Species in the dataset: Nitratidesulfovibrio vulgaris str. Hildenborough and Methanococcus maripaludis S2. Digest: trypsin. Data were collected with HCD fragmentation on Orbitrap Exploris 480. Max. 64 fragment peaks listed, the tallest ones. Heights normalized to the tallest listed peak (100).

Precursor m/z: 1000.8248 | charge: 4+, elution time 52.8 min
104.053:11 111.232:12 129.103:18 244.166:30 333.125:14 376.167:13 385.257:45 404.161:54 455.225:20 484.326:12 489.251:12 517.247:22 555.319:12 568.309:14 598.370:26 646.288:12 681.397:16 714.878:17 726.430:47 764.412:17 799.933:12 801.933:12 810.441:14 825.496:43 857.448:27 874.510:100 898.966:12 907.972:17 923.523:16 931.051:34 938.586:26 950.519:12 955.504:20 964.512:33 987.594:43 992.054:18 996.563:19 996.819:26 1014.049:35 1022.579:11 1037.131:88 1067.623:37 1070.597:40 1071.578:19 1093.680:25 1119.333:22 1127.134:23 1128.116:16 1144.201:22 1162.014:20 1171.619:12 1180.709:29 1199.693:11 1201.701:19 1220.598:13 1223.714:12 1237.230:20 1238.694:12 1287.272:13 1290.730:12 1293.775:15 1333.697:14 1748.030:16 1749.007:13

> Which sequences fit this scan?
MSNAIEGLNKLKEVADTIVIIPNDKLLEIVQNVPLR [high]

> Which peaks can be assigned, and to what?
{"104.053": "Imm-M", "333.125": "b3+", "376.167": "a4+", "385.257": "y3+", "404.161": "b4+", "455.225": "int PNDK", "484.326": "y4+", "489.251": "a5+", "517.247": "b5+", "568.309": "int PNDKL", "598.370": "y5+", "646.288": "b6+", "681.397": "int PNDKLL", "714.878": "b13++", "726.430": "y6+", "764.412": "b14++", "799.933": "b15++", "825.496": "y7+", "857.448": "b16++", "874.510": "y15++", "898.966": "b17-H2O++", "907.972": "b17++", "931.051": "y16++", "938.586": "y8+", "955.504": "b18-H2O++", "964.512": "b18++", "987.594": "y17++", "996.563": "p-NH3++++", "996.819": "p-NH3++++ 13C", "1014.049": "b19++", "1037.131": "y18++", "1067.623": "y9+", "1070.597": "b20++", "1093.680": "y19++", "1127.134": "b21++", "1144.201": "y20++", "1162.014": "y31+++", "1171.619": "b11+", "1180.709": "y10+", "1201.701": "y21++", "1237.230": "y22++", "1748.030": "y15+"}

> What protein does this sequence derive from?
Cell division protein FtsZ (ftsZ, Q6LXB6, Methanococcus maripaludis), residues 168 to 203.

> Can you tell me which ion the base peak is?
The signal at m/z 874.510 is annotated y15++: the last 15 residues (PNDKLLEIVQNVPLR), charge 2+.

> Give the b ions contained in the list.
b3, b4, b5, b6, b11, b13, b14, b15, b16, b17, b18, b19, b20 and b21.